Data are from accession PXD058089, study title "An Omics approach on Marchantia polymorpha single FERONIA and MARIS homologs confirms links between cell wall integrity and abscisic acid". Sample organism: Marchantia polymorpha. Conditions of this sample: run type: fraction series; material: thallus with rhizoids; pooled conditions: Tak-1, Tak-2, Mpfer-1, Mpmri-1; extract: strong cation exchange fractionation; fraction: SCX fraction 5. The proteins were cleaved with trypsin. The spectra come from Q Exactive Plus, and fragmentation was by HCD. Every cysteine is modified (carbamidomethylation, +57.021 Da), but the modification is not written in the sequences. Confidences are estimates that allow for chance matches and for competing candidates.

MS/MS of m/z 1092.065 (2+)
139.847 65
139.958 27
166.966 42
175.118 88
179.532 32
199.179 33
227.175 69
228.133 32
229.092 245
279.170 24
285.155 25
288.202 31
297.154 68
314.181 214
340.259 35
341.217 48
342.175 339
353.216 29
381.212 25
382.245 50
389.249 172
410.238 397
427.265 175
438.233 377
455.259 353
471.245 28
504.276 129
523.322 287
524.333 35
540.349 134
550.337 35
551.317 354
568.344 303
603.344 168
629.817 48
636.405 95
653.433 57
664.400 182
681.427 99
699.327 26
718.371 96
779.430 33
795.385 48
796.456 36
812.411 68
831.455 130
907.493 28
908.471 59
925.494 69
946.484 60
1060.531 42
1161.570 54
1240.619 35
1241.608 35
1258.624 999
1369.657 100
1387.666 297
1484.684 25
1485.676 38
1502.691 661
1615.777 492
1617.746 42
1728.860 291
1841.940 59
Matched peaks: y11 (1258.624) | y13 (1502.691) | y14 (1615.777) | b5-NH3 (438.233) | b6-NH3 (551.317) | b5 (455.259) | b4 (342.175) | b6 (568.344) | y12 (1387.666) | y15 (1728.860) | b3 (229.092) | a4 (314.181) | b7-NH3 (664.400) | a5 (427.265) | y3 (389.249) | y5 (603.344) | a6 (540.349) | y7 (831.455) | y4 (504.276) | y12-H2O (1369.657) | b7 (681.427) | y6 (718.371) | y1 (175.118) | internal LL (227.175) | b9 (925.494) | y8 (946.484) | b9-NH3 (908.471) | y16 (1841.940) | a7 (653.433) | y10 (1161.570) | internal NLL (341.217) | y11++ (629.817) | y9 (1060.531) | y13-NH3 (1485.676) | b8 (796.456) | internal LLL (340.259) | y11-NH3 (1241.608) | y11-H2O (1240.619) | b6-H2O (550.337) | internal LL-CO (199.179) | b8-NH3 (779.430) | internal NL (228.133) | y2 (288.202) | internal LLDE (471.245) | b9-H2O (907.493) | y13-H2O (1484.684) | internal GNL (285.155)
Proposed peptide: GGNLLLLDEPTNDLDVDTLR - confident
Modified residues: none
Chemical formula: C93H155N25O35
Theoretical neutral mass: 2182.1117 Da
Bond coverage: 17 of 19
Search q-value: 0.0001
Source protein: ABC transporter domain-containing protein (AXG93_531s1170, A0A176VP08)